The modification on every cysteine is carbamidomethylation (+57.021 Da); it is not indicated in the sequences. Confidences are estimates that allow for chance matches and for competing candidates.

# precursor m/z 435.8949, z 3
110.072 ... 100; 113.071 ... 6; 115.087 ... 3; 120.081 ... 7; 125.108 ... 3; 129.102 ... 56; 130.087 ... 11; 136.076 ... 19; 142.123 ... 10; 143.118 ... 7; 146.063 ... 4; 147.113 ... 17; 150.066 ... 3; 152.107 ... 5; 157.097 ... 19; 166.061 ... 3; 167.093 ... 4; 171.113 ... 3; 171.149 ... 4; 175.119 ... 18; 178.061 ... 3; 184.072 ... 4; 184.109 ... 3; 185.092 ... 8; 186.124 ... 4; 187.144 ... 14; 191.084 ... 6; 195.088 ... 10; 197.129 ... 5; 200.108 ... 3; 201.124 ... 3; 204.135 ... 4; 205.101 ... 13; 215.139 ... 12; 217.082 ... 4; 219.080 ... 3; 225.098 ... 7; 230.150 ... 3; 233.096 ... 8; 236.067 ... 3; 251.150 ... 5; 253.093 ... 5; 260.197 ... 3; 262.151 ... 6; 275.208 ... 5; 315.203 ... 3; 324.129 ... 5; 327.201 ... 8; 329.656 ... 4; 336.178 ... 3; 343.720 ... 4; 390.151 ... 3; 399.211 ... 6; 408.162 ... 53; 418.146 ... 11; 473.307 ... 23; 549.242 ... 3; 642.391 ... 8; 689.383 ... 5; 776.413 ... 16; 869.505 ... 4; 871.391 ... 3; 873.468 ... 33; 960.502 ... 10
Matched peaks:
147.11 → y1 +K
275.21 → y2 +K
473.31 → y4 +PT
689.38 → y6 +SE
776.41 → y7 +S
873.47 → y8 +P
960.50 → y9 +S
215.14 → b2 +LT
129.10 → y1-H2O
130.09 → y1-NH3
197.13 → b2-H2O
187.14 → a2
327.20 → internal PTK
Possible identities:
* LTMSPSSEPTKK (0.99)
Modifications: none
Intensity explained: 33%
From protein: Peptidase A1 domain-containing protein (LOC104583891, I1IFX1)
Residues: 208-219
Protein's organism: Brachypodium distachyon

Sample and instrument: organism=Brachypodium distachyon. Experimental condition: material: leaf; health: healthy; extract: co-immunoprecipitation eluate, in-gel trypsin digest. Protease: trypsin. Run on Q Exactive HF. Where isotope peaks gave a fragment's charge, it was converted to its singly charged m/z.